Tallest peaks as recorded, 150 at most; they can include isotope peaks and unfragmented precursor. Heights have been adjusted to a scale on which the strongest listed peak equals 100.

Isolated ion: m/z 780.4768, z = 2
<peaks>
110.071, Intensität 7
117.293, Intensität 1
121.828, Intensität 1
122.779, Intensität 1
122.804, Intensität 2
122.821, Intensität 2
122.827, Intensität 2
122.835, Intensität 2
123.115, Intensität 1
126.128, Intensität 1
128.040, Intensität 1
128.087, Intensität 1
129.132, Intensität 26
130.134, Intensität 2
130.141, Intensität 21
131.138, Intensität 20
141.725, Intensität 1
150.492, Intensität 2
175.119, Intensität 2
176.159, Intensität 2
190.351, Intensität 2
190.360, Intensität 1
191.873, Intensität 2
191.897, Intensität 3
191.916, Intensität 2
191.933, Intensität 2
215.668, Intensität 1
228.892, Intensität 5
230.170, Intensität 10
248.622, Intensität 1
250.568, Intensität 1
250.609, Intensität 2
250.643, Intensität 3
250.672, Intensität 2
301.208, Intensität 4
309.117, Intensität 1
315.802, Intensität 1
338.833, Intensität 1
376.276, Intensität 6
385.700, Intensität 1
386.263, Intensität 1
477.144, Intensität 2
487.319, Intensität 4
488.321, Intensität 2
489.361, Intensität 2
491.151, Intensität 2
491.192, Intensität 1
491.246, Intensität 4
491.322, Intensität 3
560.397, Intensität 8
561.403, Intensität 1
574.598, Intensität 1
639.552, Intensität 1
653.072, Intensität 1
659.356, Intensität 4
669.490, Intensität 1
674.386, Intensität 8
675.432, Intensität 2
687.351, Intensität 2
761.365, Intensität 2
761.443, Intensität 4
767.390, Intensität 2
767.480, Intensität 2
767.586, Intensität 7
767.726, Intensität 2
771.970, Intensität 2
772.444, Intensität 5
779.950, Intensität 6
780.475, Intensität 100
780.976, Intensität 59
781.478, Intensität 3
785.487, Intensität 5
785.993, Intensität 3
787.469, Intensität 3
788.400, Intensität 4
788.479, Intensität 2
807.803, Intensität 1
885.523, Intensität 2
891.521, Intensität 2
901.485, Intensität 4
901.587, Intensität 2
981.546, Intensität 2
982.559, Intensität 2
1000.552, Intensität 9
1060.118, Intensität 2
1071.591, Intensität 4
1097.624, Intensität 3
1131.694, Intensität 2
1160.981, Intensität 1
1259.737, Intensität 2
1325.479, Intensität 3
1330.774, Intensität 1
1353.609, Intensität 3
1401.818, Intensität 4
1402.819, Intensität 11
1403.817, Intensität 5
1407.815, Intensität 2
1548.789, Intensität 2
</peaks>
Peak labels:
y1: 376.28
y2: 489.36
y3: 560.40
y4: 675.43
y6: 901.59
y8: 1131.69
y9: 1259.74
b1: 301.21
b4: 659.36
b5: 772.44
b6: 885.52
b7: 1000.55
b8: 1071.59
prec-NH3^2: 771.97
prec^2: 780.48
whole tag: 230.17
reporter ion: 126.13
reporter ion: 129.13
reporter ion: 130.13
reporter ion: 130.14
reporter ion: 131.14
y3 iso1: 561.40
prec^2 iso1: 780.98
prec^2 iso2: 781.48
Possible peptides:
1. (+229.16)-AQTELIDALK(+229.16) | near certain, 99%
Modified residues: a TMT 6/10/11-plex tag on the N-terminus and a TMT 6/10/11-plex tag on K10
Elemental formula: C64[13C]8H124N14[15N]2O21
Monoisotopic mass: 1558.9336 Da
Error: +3.5 ppm

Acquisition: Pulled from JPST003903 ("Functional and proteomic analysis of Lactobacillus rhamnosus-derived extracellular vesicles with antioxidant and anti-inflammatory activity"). Material from Lacticaseibacillus rhamnosus was analysed. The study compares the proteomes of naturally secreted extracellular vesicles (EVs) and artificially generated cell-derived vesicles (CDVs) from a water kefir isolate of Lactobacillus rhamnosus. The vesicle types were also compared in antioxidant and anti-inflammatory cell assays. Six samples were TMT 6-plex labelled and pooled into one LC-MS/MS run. The digest was prepared with trypsin. Peptides were fragmented with HCD.